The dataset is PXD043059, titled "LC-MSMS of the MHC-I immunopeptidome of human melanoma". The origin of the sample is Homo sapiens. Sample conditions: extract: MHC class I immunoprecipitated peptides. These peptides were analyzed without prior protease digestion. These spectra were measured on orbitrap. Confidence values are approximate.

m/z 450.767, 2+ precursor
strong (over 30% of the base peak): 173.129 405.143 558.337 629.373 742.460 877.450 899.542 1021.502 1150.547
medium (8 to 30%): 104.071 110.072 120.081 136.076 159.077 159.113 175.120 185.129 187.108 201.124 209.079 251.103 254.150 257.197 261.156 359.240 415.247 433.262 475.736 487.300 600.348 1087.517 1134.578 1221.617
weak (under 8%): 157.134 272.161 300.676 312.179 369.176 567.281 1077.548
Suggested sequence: GTLAAQALR (very strong)
Modified residues: none; Bonds covered: 6 of 8; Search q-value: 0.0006; Source protein: Cytochrome c oxidase subunit 5B, mitochondrial (COX5B, P10606); Taxon: Homo sapiens; Stretches of unproven order: G1-T2, A7-L8
Ions assigned: 629.373 = y6, 558.337 = y5, 742.460 = y7, 254.150 = b3-H2O, 487.300 = y4, 175.120 = y1, 159.077 = b2, 359.240 = y3, 272.161 = b3